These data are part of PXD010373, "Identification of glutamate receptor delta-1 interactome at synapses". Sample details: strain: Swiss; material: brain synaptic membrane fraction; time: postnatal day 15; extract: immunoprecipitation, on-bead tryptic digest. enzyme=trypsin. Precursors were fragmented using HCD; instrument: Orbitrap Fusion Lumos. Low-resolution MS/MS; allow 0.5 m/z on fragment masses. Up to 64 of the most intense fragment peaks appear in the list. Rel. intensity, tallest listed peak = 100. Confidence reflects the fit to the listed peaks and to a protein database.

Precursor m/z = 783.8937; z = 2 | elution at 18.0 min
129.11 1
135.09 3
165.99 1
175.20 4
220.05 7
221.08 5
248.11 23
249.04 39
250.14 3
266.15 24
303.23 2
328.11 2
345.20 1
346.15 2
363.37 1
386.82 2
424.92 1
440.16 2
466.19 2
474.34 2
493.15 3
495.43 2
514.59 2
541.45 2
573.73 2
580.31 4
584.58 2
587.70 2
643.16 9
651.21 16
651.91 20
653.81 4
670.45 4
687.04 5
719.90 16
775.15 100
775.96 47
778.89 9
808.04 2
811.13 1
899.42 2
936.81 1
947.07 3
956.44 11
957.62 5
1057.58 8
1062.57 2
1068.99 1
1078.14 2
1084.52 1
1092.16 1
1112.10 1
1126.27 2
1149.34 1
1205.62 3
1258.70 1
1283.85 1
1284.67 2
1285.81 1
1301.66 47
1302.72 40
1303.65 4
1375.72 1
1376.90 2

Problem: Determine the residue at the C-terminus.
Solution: The residue is arginine (R).

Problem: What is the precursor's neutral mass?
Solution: 1565.773 Da. Working: subtract the proton mass 1.00728 from the m/z, then multiply by 2.

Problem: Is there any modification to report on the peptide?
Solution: None to report.

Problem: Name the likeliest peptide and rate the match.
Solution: QHPFTGSTSNHVVR
Chance of being right: 99%

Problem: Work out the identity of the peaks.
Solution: 175.20 is y1; 248.11 is b2-H2O; 249.04 is b2-NH3; 266.15 is b2; 346.15 is b3-NH3; 493.15 is b4-NH3; 651.21 is b6-NH3 or y12 2+; 719.90 is y13 2+; 775.15 is precursor-H2O 2+; 956.44 is y9; 957.62 is y9 isotope; 1284.67 is y12-NH3; 1285.81 is y12-NH3 isotope; 1301.66 is y12; 1302.72 is y12 isotope

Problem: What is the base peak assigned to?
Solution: At m/z 775.15 the ion is precursor-H2O 2+, which denotes the whole peptide after loss of water.

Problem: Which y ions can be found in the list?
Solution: y1, y9, y12 and y13.